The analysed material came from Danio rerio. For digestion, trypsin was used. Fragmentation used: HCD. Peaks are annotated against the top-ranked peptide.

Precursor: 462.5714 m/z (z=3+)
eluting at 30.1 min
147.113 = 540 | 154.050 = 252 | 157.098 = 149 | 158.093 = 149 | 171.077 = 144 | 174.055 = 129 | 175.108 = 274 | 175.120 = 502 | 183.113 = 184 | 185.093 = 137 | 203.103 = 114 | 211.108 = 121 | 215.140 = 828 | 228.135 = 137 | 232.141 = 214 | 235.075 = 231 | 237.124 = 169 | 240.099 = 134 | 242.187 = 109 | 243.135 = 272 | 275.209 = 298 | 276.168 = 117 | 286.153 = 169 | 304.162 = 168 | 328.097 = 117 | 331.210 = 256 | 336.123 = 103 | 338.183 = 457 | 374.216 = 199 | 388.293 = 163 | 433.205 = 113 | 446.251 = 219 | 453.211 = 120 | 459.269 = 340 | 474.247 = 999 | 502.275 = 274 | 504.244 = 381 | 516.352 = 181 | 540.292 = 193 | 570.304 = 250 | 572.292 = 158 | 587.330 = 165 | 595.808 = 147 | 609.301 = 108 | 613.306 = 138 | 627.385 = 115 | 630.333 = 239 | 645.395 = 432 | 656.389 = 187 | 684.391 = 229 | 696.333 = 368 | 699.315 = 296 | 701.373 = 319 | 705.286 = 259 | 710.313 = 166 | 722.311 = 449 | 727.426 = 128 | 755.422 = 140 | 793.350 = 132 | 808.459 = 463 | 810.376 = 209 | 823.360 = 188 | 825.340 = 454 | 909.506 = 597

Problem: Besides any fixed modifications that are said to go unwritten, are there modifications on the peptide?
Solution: Yes. To report: oxidation on M4.

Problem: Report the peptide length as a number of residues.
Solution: Length: 11 residues.

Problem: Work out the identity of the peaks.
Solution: 215.140 -> a2+; 909.506 -> y7+; 147.113 -> y1+; 808.459 -> y6+; 645.395 -> y5+; 275.209 -> y2+; 243.135 -> b2+; 446.251 -> y7-H2O++; 540.292 -> y9-CH4SO++; 516.352 -> y4+; 388.293 -> y3+; 572.292 -> y9++; 627.385 -> y5-H2O+; 336.123 -> int SM(+15.99)T

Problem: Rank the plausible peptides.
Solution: LESM(+15.99)TYEQLKK
Estimated probability: 0.99
Likely also present: LNSGVDYR, 2+, precursor 462.23. Ions: 175.120 -> y1+; 228.135 -> b2+; 338.183 -> y2+; 453.211 -> y3+; 609.301 -> y5+; 696.333 -> y6+; 810.376 -> y7+